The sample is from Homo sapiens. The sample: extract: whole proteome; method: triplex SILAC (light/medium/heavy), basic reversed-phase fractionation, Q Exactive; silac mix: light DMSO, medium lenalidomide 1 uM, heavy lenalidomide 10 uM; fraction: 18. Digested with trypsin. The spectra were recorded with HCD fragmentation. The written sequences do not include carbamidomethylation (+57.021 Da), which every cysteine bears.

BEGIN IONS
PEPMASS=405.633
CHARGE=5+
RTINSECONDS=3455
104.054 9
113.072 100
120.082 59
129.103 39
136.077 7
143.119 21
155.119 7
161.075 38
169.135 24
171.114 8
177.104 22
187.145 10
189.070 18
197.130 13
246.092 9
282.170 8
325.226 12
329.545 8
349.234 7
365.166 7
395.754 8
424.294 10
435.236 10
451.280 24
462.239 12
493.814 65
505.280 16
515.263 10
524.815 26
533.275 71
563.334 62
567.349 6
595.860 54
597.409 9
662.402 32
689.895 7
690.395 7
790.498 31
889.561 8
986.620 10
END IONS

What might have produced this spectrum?
KFGEAIGMGFPVKVPYRK (99%)

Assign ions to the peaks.
immonium M (104.054), immonium F (120.082), y1-H2O (129.103), immonium Y (136.077), IG-CO internal (143.119), GM-CO internal (161.075), PV-CO internal (169.135), IG internal (171.114), GM internal (189.070), PV internal (197.130), GMG internal (246.092), y4++ (282.170), PVK internal (325.226), y8+++ (329.545), y6++ (395.754), PVKV internal (424.294), b4 (462.239), y8++ (493.814), a5 (505.280), b5-H2O (515.263), b5 (533.275), y4 (563.334), y9++ (567.349), y10++ (595.860), y5 (662.402), y12++ (689.895), y12++ 13C (690.395), y6 (790.498), y7 (889.561), y8 (986.620)

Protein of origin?
General transcription factor II-I (GTF2I, P78347), residues 879 to 896.

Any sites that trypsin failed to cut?
3 in total, after K1, K13 and R17.